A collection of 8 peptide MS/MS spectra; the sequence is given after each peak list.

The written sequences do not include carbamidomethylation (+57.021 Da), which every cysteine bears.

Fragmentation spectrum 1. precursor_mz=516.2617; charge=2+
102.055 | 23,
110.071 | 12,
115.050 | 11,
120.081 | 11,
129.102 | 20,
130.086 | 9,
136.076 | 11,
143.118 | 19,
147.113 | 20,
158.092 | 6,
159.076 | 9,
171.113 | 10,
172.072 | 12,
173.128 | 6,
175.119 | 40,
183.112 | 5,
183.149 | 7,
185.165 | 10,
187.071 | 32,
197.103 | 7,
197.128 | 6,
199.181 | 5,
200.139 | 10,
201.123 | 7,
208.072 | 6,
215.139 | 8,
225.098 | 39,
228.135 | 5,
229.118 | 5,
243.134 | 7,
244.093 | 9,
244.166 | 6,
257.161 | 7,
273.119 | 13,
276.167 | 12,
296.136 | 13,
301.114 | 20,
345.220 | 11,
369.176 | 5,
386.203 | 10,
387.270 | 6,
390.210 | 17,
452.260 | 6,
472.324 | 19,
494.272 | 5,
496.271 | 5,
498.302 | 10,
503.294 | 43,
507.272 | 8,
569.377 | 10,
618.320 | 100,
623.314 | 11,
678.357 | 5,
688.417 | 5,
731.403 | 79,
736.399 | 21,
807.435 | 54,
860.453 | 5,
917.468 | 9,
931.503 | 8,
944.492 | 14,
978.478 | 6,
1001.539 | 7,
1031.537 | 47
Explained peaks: 175.119 is y1 | 276.167 is y2 | 390.210 is y3 | 503.294 is y4 | 618.320 is y5 | 731.403 is y6 | 860.453 is y7 | 917.468 is y8 | 115.050 is b2 | 172.072 is b3 | 301.114 is b4 | 158.092 is y1-NH3 | 273.119 is a4 | 244.093 is int(GGE) | 102.055 is imm(E)
Putative IDs:
1) GGGELDLNTR (99%)
Mass error: +4.4 ppm; Share of listed intensity explained: 41%; Backbone bonds with an ion: 8 of 9

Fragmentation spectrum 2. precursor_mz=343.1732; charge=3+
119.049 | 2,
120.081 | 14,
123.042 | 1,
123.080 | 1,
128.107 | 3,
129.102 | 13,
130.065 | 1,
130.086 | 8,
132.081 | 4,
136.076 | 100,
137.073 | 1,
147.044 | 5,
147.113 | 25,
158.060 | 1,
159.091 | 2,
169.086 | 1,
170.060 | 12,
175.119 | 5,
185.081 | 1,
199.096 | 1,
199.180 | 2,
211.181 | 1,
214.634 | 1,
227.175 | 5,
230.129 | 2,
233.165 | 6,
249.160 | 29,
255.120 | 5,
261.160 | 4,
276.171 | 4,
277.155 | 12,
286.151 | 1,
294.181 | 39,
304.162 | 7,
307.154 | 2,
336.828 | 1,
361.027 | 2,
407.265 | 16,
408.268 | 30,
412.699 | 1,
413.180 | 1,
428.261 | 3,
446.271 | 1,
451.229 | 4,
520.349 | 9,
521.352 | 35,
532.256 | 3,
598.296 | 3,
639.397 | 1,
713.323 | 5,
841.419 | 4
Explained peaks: 175.119 is y1 | 304.162 is y2 | 451.229 is y3 | 598.296 is y4 | 713.323 is y5 | 841.419 is y6 | 286.151 is y2-H2O | 412.699 is y6-NH3 2+ | 413.180 is b3-NH3 | 120.081 is imm(F) | 159.091 is imm(W)
Putative IDs:
1) WKDFFER (90%)
Mass error: +5.3 ppm; Share of listed intensity explained: 11%; Backbone bonds with an ion: 6 of 6

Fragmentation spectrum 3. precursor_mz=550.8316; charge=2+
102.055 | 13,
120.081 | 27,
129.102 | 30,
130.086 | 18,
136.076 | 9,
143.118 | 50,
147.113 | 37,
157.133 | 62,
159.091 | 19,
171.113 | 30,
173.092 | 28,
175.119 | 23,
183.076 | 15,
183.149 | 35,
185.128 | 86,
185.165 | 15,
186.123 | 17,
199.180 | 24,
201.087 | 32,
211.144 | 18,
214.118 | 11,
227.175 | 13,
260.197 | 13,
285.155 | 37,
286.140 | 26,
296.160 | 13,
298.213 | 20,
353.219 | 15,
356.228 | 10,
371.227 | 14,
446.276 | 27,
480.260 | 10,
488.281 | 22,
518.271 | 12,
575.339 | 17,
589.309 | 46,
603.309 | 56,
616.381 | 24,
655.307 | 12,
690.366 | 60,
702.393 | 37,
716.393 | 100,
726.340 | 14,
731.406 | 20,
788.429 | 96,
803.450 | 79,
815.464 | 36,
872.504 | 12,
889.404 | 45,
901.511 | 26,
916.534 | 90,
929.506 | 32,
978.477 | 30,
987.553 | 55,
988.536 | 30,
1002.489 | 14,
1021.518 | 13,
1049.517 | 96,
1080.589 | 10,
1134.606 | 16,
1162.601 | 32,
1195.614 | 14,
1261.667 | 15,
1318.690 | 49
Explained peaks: 147.113 is y1 | 575.339 is y5 | 690.366 is y6 | 803.450 is y7 | 916.534 is y8 | 185.128 is b2 | 298.213 is b3 | 129.102 is y1-H2O | 130.086 is y1-NH3 | 157.133 is a2 | 102.055 is imm(E)
Putative IDs:
1) IALLDSELVK (98%)
Mass error: -0.2 ppm; Share of listed intensity explained: 26%; Backbone bonds with an ion: 5 of 9

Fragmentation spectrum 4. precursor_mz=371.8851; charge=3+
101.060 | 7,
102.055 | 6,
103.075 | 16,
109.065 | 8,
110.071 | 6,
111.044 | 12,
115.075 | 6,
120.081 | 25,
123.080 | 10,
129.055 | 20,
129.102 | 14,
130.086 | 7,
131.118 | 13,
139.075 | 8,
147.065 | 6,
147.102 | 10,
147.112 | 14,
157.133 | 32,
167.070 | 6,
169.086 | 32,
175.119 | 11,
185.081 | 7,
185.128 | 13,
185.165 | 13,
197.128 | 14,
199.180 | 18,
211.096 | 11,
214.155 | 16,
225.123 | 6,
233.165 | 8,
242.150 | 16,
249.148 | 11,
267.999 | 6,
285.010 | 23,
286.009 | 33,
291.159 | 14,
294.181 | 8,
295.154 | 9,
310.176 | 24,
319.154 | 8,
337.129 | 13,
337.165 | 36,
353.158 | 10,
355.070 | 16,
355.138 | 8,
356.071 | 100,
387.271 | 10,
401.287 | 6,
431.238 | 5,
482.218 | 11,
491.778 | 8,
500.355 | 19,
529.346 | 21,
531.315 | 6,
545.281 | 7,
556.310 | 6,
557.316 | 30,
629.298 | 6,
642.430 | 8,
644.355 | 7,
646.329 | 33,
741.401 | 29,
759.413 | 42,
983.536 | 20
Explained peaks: 147.112 is y1 | 294.181 is y2 | 431.238 is y3 | 545.281 is y4 | 646.329 is y5 | 759.413 is y6 | 242.150 is b2 | 129.102 is y1-H2O | 130.086 is y1-NH3 | 629.298 is y5-NH3 | 741.401 is y6-H2O | 983.536 is y8-NH3 | 491.778 is y8-H2O 2+ | 225.123 is b2-NH3 | 214.155 is a2 | 353.158 is int(TNH) | 110.071 is imm(H) | 120.081 is imm(F)
Putative IDs:
1) IQILTNHFK (99%)
Mass error: -0.7 ppm; Share of listed intensity explained: 28%; Backbone bonds with an ion: 7 of 8

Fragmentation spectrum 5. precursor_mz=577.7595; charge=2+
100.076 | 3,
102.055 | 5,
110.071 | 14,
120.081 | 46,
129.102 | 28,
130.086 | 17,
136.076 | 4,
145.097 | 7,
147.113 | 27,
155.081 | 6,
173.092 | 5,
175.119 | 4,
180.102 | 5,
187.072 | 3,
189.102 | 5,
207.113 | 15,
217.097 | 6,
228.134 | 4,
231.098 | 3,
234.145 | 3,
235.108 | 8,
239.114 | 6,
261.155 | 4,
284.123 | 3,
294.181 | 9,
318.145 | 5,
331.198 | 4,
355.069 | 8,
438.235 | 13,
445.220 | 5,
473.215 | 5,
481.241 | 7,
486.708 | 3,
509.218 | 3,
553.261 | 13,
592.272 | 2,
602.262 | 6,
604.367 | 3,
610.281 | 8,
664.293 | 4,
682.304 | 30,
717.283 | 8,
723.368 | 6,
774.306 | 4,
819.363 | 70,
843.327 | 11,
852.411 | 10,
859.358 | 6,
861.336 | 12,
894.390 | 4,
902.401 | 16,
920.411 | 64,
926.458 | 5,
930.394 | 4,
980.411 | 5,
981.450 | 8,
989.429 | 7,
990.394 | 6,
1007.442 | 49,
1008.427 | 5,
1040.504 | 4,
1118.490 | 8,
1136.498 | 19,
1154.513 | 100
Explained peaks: 147.113 is y1 | 294.181 is y2 | 438.235 is y4 | 553.261 is y5 | 682.304 is y6 | 819.363 is y7 | 920.411 is y8 | 1007.442 is y9 | 235.108 is b2 | 473.215 is b4 | 602.262 is b5 | 717.283 is b6 | 774.306 is b7 | 861.336 is b8 | 129.102 is y1-H2O | 130.086 is y1-NH3 | 664.293 is y6-H2O | 902.401 is y8-H2O | 989.429 is y9-H2O | 217.097 is b2-H2O | 318.145 is b3-H2O | 843.327 is b8-H2O | 990.394 is b9-H2O | 207.113 is a2 | 445.220 is a4 | 1154.513 is parent | 239.114 is int(TH) | 102.055 is imm(E) | 110.071 is imm(H) | 120.081 is imm(F)
Putative IDs:
1) FSTHEDGSFK (99%)
Mass error: +0.4 ppm; Share of listed intensity explained: 77%; Backbone bonds with an ion: 9 of 9

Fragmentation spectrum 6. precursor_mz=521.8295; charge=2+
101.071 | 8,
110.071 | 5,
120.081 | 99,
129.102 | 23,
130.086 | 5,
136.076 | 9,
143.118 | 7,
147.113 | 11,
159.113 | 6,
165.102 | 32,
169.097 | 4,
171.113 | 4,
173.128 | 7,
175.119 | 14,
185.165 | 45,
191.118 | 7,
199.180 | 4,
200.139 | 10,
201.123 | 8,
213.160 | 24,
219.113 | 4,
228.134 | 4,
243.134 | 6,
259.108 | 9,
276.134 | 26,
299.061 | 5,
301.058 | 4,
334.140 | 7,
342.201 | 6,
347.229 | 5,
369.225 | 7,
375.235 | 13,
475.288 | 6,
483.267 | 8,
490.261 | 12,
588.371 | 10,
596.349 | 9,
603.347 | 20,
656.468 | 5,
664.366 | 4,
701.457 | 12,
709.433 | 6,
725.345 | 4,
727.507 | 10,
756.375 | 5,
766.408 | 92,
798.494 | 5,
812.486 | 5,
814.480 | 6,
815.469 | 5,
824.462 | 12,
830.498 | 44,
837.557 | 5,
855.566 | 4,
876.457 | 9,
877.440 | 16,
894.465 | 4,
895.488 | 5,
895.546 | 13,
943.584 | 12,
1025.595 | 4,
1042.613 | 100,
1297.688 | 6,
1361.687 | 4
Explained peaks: 147.113 is y1 | 347.229 is y3 | 475.288 is y4 | 588.371 is y5 | 701.457 is y6 | 830.498 is y7 | 943.584 is y8 | 213.160 is b2 | 342.201 is b3 | 129.102 is y1-H2O | 130.086 is y1-NH3 | 812.486 is y7-H2O | 185.165 is a2 | 101.071 is imm(Q)
Putative IDs:
1) VLEIIQTVK (95%)
2) VIEIIQTVK (5%)
The sequence fits with Ile and with Leu.
Mass error: +1.0 ppm; Share of listed intensity explained: 24%; Backbone bonds with an ion: 7 of 8

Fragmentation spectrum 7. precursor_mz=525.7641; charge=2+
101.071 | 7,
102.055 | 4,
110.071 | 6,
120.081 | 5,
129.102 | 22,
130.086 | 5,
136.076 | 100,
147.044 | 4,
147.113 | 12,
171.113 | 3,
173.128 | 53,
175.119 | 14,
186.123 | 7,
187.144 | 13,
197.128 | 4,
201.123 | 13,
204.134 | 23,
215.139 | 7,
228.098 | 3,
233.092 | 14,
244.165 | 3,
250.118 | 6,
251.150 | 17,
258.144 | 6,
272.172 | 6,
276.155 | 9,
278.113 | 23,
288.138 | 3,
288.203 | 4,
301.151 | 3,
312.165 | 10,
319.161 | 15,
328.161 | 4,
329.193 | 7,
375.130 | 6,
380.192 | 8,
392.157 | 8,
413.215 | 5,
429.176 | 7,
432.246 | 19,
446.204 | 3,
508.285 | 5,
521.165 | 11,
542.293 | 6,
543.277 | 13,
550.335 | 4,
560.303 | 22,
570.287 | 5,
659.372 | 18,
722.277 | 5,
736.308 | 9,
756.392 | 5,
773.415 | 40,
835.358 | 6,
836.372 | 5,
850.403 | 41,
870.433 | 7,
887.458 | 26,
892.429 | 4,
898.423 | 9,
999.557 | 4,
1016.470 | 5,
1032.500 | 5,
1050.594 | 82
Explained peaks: 147.113 is y1 | 204.134 is y2 | 319.161 is y3 | 432.246 is y4 | 560.303 is y5 | 659.372 is y6 | 773.415 is y7 | 887.458 is y8 | 278.113 is b2 | 392.157 is b3 | 129.102 is y1-H2O | 130.086 is y1-NH3 | 186.123 is y2-H2O | 301.151 is y3-H2O | 542.293 is y5-H2O | 543.277 is y5-NH3 | 756.392 is y7-NH3 | 870.433 is y8-NH3 | 375.130 is b3-NH3 | 250.118 is a2 | 328.161 is int(NNV) | 101.071 is imm(Q) | 136.076 is imm(Y)
Putative IDs:
1) YNNVQLDGK (90%)
Mass error: -0.5 ppm; Share of listed intensity explained: 48%; Backbone bonds with an ion: 8 of 8

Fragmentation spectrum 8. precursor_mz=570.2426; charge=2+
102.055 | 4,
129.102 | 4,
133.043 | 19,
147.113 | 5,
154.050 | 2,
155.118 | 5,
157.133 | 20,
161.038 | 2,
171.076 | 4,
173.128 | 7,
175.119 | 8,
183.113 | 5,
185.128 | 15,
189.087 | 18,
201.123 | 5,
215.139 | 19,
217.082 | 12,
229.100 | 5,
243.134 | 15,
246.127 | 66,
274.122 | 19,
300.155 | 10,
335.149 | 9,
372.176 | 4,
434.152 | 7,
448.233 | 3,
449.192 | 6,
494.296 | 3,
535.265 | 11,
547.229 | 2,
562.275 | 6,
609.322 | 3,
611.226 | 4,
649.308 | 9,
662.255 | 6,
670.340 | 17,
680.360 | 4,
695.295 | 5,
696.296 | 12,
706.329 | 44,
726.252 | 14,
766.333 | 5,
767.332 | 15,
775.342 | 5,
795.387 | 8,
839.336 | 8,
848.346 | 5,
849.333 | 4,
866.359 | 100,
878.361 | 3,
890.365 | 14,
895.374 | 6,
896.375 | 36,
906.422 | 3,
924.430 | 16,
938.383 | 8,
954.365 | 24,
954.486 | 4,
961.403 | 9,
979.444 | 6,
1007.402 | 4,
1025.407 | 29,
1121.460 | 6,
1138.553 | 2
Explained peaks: 175.119 is y1 | 335.149 is y2 | 449.192 is y3 | 562.275 is y4 | 649.308 is y5 | 706.329 is y6 | 866.359 is y7 | 979.444 is y8 | 274.122 is b2 | 434.152 is b3 | 848.346 is y7-H2O | 849.333 is y7-NH3 | 133.043 is a1 | 246.127 is a2 | 173.128 is int(SL-CO) | 183.113 is int(SL-H2O) | 201.123 is int(SL)
Putative IDs:
1) CLCGSLNCR (99%)
Mass error: +2.2 ppm; Share of listed intensity explained: 43%; Backbone bonds with an ion: 8 of 8

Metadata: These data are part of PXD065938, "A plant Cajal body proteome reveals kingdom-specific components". The sample comes from Nicotiana benthamiana. Proteins were digested with trypsin. Charge deconvolution was applied to those fragments whose charge was readable.